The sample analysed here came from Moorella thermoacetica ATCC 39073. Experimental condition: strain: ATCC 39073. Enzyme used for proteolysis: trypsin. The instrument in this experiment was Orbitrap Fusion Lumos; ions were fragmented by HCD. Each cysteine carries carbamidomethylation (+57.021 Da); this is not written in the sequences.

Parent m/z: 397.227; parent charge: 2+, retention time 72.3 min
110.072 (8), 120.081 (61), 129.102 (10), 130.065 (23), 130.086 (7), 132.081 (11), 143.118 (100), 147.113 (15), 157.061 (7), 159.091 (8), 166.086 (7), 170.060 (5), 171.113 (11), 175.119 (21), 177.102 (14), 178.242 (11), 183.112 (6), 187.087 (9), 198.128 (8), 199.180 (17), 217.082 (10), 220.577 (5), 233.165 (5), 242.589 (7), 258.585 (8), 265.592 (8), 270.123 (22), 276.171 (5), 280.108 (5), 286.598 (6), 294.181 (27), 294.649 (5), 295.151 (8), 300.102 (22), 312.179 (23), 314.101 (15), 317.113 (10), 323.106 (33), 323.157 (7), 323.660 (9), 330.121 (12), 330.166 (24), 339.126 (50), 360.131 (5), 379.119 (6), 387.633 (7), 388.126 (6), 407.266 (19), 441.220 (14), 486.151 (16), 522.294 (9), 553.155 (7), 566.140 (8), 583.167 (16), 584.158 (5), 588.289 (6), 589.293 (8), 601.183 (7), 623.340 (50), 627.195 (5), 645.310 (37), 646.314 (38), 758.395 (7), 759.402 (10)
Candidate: GITDLFK - 0.99
Mods: none | Chemical formula: C37H60N8O11 | Monoisotopic mass: 792.4382 Da | Share of listed intensity explained: 35% | Backbone bonds with an ion: 5 of 6
Peaks accounted for:
y1: 147.113
y2: 294.181
y3: 407.266
y4: 522.294
y5: 623.340
b2: 171.113
y1-H2O: 129.102
y1-NH3: 130.086
y2-H2O: 276.171
a2: 143.118
ITD internal: 330.166
imm. F: 120.081
Probably mixed in: EWLLGFEHR (3+, m/z 396.21): y1 175.119, y2 312.179, y3 441.220, y4 588.289, y5 645.310, y6 758.395